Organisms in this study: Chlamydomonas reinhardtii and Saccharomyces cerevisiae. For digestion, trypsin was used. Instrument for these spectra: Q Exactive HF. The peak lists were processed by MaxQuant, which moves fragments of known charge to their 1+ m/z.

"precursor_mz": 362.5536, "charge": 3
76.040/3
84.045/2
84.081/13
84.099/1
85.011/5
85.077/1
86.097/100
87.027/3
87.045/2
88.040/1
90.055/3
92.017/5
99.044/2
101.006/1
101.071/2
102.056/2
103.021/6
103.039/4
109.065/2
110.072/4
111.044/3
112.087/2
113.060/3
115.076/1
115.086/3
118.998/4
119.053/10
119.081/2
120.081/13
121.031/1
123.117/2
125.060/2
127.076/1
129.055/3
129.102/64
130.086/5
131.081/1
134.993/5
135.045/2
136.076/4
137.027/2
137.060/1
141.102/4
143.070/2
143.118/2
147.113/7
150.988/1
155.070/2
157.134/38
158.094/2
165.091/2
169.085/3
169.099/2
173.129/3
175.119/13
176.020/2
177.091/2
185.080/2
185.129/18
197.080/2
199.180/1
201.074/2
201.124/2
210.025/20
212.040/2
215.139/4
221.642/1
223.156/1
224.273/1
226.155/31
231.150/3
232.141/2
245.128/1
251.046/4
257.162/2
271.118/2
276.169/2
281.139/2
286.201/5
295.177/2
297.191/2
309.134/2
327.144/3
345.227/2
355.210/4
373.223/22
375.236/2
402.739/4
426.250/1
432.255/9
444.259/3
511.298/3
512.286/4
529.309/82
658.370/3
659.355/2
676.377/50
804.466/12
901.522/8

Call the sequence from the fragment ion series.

The precursor at m/z 362.5536, charge 3+, has a neutral mass of 1084.639 Da.

From a start of water plus a proton (19.018), the y ions read from the C-terminal end:
y1 175.119: +156.101 = R
y3 375.236: +200.117 = possibly L/I + S, or T + V (order not shown)
y4 432.255: +57.019 = G
y5 529.309: +97.054 = P
y6 676.377: +147.068 = F
y7 804.466: +128.089 = K
y8 901.522: +97.056 = P
Delta (MH+ - last y): 184.12 = possibly A + L/I (order not shown)

Combined: [gap 184.12]PKFPG[gap 200.117]R. These steps give only the mass of each gap.

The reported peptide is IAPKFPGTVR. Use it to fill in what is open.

- IA: calculated 184.121, observed 184.12
- TV: calculated 200.116, observed 200.117
The whole peptide comes to 1084.639 Da, against 1084.639 measured.

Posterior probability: 99%
Matched peaks: 84.08 immonium K-NH3 | 86.10 immonium L/I | 112.09 immonium R-NH3 | 120.08 immonium F | 157.13 a2 | 158.09 y1-NH3 | 173.13 internal TV-CO | 175.12 y1 | 185.13 b2 | 201.12 internal TV | 226.16 internal PK | 245.13 internal FP | 257.16 y2-NH3 | 276.17 internal KF | 297.19 internal APK | 373.22 internal PKF | 375.24 y3 | 402.74 y7++ | 432.26 y4 | 444.26 internal APKF | 511.30 y5-H2O | 512.29 y5-NH3 | 529.31 y5 | 658.37 y6-H2O | 659.36 y6-NH3 | 676.38 y6 | 804.47 y7 | 901.52 y8